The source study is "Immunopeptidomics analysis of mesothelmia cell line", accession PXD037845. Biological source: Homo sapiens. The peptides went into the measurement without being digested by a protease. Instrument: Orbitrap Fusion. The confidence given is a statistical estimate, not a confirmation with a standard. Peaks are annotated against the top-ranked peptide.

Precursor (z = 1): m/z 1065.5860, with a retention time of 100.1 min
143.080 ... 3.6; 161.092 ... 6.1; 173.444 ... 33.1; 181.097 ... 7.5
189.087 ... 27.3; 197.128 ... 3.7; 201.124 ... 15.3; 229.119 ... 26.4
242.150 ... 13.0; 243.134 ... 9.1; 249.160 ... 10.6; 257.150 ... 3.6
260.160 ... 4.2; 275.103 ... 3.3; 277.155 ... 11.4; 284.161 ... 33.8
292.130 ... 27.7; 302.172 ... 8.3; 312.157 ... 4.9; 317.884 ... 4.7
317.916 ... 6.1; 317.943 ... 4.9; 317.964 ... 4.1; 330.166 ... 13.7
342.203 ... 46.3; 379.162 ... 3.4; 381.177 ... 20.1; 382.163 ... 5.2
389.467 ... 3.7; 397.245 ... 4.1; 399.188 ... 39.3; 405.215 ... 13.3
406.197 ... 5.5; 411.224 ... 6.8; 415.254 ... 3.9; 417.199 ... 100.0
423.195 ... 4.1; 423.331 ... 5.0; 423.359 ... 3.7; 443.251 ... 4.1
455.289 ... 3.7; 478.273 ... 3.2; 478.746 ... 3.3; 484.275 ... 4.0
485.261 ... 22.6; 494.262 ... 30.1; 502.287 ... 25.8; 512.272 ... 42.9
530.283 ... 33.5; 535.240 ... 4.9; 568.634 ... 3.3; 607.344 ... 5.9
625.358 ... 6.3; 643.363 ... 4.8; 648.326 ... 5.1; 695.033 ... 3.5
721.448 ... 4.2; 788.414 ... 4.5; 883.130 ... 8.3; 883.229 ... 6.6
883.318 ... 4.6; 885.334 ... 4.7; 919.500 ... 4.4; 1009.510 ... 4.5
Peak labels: 260.160 (y2); 189.087 (b2); 302.172 (b3); 417.199 (b4); 530.283 (b5); 643.363 (b6); 242.150 (y2-H2O); 405.215 (y3-H2O); 399.188 (b4-H2O); 512.272 (b5-H2O); 625.358 (b6-H2O); 788.414 (b7-H2O); 161.092 (a2); 502.287 (a5); 312.157 (int TID-H2O); 330.166 (int TID); 342.203 (int IDI); 443.251 (int TIDI); 455.289 (int IDIL)
Match: STIDILYQL, probability 0.99
Mods: none
Theoretical neutral mass: 1064.5754 Da
Error: +3.1 ppm
Share of listed intensity explained: 50%
Bonds covered: 6 of 8
Protein match: Dual E2 ubiquitin-conjugating enzyme/E3 ubiquitin-protein ligase BIRC6 (BIRC6, Q9NR09)
Protein's organism: Homo sapiens
Measured neutral mass: 1064.579 Da